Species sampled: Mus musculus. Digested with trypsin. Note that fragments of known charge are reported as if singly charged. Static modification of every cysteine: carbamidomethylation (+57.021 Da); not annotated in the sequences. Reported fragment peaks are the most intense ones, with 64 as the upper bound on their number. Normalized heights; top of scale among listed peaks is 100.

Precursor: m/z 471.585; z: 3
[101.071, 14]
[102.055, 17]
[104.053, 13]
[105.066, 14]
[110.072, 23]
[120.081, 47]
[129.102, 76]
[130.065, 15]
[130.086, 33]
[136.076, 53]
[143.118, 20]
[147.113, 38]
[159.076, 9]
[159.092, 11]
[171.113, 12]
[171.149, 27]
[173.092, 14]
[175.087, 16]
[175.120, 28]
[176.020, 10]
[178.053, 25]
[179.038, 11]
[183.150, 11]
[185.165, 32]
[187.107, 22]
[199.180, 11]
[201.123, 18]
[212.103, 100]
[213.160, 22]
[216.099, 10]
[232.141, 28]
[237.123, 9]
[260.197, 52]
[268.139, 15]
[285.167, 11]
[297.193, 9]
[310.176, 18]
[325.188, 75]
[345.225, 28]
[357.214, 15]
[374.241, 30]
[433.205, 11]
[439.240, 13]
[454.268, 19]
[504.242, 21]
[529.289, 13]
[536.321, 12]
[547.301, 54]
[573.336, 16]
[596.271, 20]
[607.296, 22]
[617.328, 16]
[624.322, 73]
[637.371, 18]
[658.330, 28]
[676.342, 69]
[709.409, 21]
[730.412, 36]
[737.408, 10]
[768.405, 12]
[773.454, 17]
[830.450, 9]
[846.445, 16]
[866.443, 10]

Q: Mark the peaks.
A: {"y1": 175.120, "y2": 232.141, "y3": 345.225, "y4": 547.301, "y5": 676.342, "y7": 846.445, "b2": 285.167, "b4": 439.240, "b6": 624.322, "b7": 737.408, "b8": 866.443, "y4-H2O": 529.289, "y5-H2O": 658.330, "b2-NH3": 268.139, "b6-NH3": 607.296, "a1": 101.071, "a7": 709.409, "imm(E)": 102.055, "imm(W)": 159.092}

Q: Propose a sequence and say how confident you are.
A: QRPGQGLEW(ox)IGR (90%)